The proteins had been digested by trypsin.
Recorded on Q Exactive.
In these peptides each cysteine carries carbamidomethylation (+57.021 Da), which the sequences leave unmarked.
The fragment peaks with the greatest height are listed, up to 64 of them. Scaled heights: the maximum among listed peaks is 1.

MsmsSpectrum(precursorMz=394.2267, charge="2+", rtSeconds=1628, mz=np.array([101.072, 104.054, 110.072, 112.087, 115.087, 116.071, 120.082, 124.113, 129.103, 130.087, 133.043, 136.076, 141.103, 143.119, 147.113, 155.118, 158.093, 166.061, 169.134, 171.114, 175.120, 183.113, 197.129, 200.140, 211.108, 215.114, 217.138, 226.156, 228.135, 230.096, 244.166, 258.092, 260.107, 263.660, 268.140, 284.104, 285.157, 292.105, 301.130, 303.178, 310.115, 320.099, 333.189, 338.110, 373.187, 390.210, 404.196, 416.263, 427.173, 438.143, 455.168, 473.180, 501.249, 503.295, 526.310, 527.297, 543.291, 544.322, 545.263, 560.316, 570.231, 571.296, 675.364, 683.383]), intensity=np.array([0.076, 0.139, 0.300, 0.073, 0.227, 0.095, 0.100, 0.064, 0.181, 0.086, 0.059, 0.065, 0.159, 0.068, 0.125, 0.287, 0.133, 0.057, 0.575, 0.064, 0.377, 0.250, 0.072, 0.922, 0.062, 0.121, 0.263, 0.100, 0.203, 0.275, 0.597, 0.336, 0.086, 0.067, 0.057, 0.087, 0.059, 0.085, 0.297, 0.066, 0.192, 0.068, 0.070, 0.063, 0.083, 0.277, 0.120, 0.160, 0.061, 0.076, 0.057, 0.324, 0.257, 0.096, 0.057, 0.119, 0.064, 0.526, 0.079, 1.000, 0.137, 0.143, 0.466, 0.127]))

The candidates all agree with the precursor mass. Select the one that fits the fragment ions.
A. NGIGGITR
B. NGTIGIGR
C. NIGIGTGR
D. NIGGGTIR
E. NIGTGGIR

Answer: C, NIGIGTGR. Matching the b and y ions to the spectrum gives 3 for A, 1 for B, 7 for C, 5 for D and 5 for E.

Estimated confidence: high
Peak assignments:
imm(R-NH3): 112.087
y1-NH3+: 158.093
y1+: 175.120
a2+: 200.140
b2-NH3+: 211.108
y2-NH3+: 215.114
b2+: 228.135
b3+: 285.157
y3+: 333.189
y4-NH3+: 373.187
y4+: 390.210
y5+: 503.295
y6-NH3+: 543.291
y6+: 560.316